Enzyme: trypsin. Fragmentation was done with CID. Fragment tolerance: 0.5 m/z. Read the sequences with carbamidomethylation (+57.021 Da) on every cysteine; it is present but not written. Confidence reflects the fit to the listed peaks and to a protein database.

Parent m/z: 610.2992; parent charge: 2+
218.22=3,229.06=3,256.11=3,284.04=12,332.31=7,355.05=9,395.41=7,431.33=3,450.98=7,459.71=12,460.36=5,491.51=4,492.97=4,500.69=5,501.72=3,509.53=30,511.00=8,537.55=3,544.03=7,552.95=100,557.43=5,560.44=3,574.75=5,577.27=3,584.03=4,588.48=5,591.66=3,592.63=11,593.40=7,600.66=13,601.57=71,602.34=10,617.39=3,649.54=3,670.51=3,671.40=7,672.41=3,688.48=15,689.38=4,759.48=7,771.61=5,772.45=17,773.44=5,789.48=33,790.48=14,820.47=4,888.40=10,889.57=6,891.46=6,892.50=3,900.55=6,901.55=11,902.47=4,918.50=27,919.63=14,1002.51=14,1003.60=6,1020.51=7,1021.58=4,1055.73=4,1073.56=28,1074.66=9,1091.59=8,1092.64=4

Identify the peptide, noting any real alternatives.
{"DSVETARENAK": "near certain"}

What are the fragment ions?
218.22 (y2), 332.31 (y3), 617.39 (y5), 688.48 (y6), 789.48 (y7), 395.41 (y7 2+), 918.50 (y8), 459.71 (y8 2+), 509.53 (y9 2+), 552.95 (y10 2+), 431.33 (b4), 759.48 (b7), 888.40 (b8), 1002.51 (b9), 1073.56 (b10), 670.51 (y6-H2O), 671.40 (y6-NH3), 772.45 (y7-NH3), 900.55 (y8-H2O), 901.55 (y8-NH3), 284.04 (b3-H2O), 601.57 (parent-H2O 2+), 672.41 (y6-NH3 isotope), 689.38 (y6 isotope), 773.44 (y7-NH3 isotope), 790.48 (y7 isotope), 889.57 (b8 isotope), 902.47 (y8-NH3 isotope), 919.63 (y8 isotope), 1003.60 (b9 isotope), 1074.66 (b10 isotope)

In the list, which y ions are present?
y2, y3, y5, y6, y7, y8, y9 and y10.

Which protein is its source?
Formate-dependent phosphoribosylglycinamide formyltransferase (purT, P39771), residues 365 to 375.